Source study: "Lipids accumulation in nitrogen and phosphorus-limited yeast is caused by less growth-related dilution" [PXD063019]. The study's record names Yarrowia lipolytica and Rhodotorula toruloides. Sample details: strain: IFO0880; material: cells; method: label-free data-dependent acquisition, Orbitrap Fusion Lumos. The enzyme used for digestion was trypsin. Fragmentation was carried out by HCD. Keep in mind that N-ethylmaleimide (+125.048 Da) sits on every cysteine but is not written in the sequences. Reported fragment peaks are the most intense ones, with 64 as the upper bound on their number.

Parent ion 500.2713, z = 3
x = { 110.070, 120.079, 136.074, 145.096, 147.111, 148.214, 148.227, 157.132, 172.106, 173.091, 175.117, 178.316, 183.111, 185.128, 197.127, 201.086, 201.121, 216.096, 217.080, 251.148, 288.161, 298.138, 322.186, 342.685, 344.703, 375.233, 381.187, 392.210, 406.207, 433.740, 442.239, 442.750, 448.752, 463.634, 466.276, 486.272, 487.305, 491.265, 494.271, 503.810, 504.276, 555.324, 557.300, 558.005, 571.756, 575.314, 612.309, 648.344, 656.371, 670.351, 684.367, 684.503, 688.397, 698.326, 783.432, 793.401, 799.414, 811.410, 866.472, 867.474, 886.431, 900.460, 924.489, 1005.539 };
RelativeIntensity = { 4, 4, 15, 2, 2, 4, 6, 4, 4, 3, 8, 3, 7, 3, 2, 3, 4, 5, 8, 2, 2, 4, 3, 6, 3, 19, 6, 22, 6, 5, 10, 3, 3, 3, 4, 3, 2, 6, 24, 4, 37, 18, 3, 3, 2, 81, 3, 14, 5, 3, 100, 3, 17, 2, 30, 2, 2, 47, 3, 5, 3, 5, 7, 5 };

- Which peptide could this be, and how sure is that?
  TAAHLPGYLAESLR
Posterior probability: 99%
Runners-up: nothing close

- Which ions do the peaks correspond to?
  575.314 y5 | 811.410 b8 | 504.276 y4 | 494.271 b5 | 375.233 y3 | 688.397 y6 | 136.074 imm(Y) | 648.344 b7 | 175.117 y1 | 217.080 int ES | 924.489 b9 | 183.111 int SL-18 | 381.187 b4 | 406.207 b8^2 | 1005.539 y9 | 201.121 int SL | 466.276 a5 | 157.132 int LA-28 | 110.070 imm(H) | 557.300 y5-18 | 322.186 int AHL | 344.703 y6^2 | 173.091 b2 | 185.128 int LA | 201.086 int AE | 251.148 int HL | 145.096 a2 | 288.161 y5^2 | 793.401 b8-18